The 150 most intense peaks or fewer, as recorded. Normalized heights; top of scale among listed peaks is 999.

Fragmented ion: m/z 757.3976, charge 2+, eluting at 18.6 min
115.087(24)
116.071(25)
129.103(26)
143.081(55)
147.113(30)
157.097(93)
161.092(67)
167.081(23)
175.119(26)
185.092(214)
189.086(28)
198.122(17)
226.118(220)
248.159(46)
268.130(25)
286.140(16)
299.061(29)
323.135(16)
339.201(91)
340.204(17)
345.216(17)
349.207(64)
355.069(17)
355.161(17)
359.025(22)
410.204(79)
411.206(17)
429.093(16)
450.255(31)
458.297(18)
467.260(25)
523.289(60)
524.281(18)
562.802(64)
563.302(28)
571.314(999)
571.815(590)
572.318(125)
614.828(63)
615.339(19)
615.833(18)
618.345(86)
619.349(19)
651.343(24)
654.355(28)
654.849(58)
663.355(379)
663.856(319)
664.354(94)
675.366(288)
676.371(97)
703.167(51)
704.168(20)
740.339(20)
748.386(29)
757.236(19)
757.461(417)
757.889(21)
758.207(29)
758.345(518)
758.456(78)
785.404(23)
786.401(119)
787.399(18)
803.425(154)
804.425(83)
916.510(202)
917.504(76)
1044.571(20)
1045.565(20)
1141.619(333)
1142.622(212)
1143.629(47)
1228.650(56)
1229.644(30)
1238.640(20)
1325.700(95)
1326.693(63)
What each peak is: y1 = 147.113, y2 = 248.159, y3 = 349.207, y4 = 450.255, y6 = 618.345, y7 = 675.366, y8 = 803.425, y9 = 916.510, y10 = 1044.571, y11 = 1141.619, y11++ = 571.314, y12 = 1228.650, y12++ = 614.828, y13 = 1325.700, y13++ = 663.355, b2 = 189.086, b3 = 286.140, y1-H2O = 129.103, y8-NH3 = 786.401, y11-NH3++ = 562.802, y13-H2O++ = 654.355, y13-NH3++ = 654.849, b3-H2O = 268.130, b4-H2O = 355.161, a2 = 161.092, precursor-H2O++ = 748.386, int. PS-CO = 157.097, int. PS-H2O = 167.081, int. PS = 185.092, int. PQ-CO = 198.122, int. PQ = 226.118, int. PQI = 339.201, int. PSPQ = 410.204, int. PQIQ = 467.260, int. PSPQI = 523.289, int. PQIQG = 524.281, int. PSPQIQ = 651.343, int. PQI isotope = 340.204, int. PSPQ isotope = 411.206, y11-NH3++ isotope = 563.302, y11++ isotope = 571.815, y11++ 2nd isotope = 572.318, y6 isotope = 619.349, y13++ isotope = 663.856, y13++ 2nd isotope = 664.354, y7 isotope = 676.371, y8-NH3 isotope = 787.399, y8 isotope = 804.425, y10 isotope = 1045.565, y11 isotope = 1142.622, y11 2nd isotope = 1143.629, y12 isotope = 1229.644, y13 isotope = 1326.693
Putative peptide: STPSPQIQGPATTTK
Confidence: secure, 99%
Could also be: nothing close
Calculated mass: 1512.7784 Da
Precursor error: +1.5 ppm
Matched intensity: 79%
Residues the ladder does not order: S1-T2, P10-A11

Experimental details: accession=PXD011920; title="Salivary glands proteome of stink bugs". Experimental condition: material: salivary glands (mature females); extract: soluble protein, trypsin digest. The digestion used trypsin. Recorded on Q Exactive Plus.